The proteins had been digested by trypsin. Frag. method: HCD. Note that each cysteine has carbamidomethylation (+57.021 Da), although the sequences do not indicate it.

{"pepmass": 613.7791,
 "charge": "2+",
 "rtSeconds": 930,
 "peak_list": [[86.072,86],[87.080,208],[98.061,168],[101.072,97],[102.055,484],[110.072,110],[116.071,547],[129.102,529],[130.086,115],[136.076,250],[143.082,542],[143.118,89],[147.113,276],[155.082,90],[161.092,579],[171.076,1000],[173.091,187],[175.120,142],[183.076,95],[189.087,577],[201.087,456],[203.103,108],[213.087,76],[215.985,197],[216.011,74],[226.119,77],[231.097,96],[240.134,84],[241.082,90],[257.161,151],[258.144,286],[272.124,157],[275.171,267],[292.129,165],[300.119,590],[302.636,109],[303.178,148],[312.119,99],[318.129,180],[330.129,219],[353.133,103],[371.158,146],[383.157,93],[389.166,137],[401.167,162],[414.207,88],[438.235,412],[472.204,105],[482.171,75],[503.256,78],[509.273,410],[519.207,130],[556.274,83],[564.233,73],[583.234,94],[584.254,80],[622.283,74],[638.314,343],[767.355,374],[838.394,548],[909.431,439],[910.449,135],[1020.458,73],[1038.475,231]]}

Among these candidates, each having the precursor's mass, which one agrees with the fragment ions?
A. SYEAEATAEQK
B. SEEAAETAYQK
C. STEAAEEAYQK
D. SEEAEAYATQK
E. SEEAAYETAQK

C fits best. b and y ions with a match: 2 for A, 4 for B, 12 for C, 2 for D and 2 for E.

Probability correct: 99%
Fragment ions: y1 at 147.113 | y2 at 275.171 | y3 at 438.235 | y4 at 509.273 | y5 at 638.314 | y6 at 767.355 | y7 at 838.394 | y8 at 909.431 | y9 at 1038.475 | b2 at 189.087 | b3 at 318.129 | b4 at 389.166 | y1-H2O at 129.102 | y1-NH3 at 130.086 | y2-H2O at 257.161 | y2-NH3 at 258.144 | y9-H2O at 1020.458 | b2-H2O at 171.076 | b3-H2O at 300.119 | b4-H2O at 371.158 | a2 at 161.092 | int AA at 143.082 | int EA-CO at 173.091 | int EA-H2O at 183.076 | int EA at 201.087 | int TE-CO at 203.103 | int TE-H2O at 213.087 | int TE at 231.097 | int EAA at 272.124 | int YQ at 292.129 | int AEE-H2O at 312.119 | int AEE at 330.129 | int EAAE at 401.167 | imm Q at 101.072 | imm E at 102.055 | imm Y at 136.076